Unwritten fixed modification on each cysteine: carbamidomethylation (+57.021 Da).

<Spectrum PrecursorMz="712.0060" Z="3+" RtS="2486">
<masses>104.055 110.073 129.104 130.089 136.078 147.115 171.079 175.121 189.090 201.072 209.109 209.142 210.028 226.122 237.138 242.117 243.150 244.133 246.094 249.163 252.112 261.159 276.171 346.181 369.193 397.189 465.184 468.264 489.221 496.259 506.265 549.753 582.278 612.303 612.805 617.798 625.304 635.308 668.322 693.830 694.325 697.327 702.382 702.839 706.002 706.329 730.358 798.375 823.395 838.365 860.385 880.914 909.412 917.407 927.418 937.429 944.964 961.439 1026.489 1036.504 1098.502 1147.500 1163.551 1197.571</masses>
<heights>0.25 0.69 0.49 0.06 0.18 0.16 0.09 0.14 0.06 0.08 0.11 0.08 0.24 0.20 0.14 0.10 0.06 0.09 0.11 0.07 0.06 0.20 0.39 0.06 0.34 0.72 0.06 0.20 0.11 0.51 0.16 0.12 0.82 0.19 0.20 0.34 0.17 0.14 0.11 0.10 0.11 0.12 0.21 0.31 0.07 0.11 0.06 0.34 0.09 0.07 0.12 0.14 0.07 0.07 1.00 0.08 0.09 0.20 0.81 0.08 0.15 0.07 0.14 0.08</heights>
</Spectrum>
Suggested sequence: MNKDWYVVHTYSGYENK - 0.99
PTMs: none
Intensity explained: 32%
Bonds covered: 13 of 16
From protein: Transcription termination/antitermination protein NusG (nusG, A0A1D2L4X2)
Residues: 1-17
Species: Brochothrix thermosphacta
Precursor neutral mass: 2132.996 Da
Residues whose order the peaks leave open: S12-E15
Interpreted peaks: 104.055 [imm(M)] | 110.073 [imm(H)] | 129.104 [y1-H2O] | 130.089 [y1-NH3] | 136.078 [imm(Y)] | 147.115 [y1] | 243.150 [y2-H2O] | 244.133 [y2-NH3] | 246.094 [b2] | 261.159 [y2] | 465.184 [int DWY] | 489.221 [b4] | 549.753 [y9(2+)] | 668.322 [y16(3+)] | 697.327 [y6] | 706.002 [precursor-H2O(3+)] | 706.329 [precursor-NH3(3+)] | 730.358 [y12(2+)] | 823.395 [y13(2+)] | 838.365 [b6] | 860.385 [y7] | 880.914 [y14(2+)] | 937.429 [b7] | 944.964 [y15(2+)] | 961.439 [y8] | 1036.504 [b8] | 1098.502 [y9] | 1197.571 [y10]

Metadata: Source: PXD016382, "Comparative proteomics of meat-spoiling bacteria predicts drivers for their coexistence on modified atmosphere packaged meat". Sample details: material: bacterial cells; medium: meat simulation medium; time: exponential growth phase. The digestion used trypsin. Instrument and fragmentation method: Q Exactive HF-X, HCD.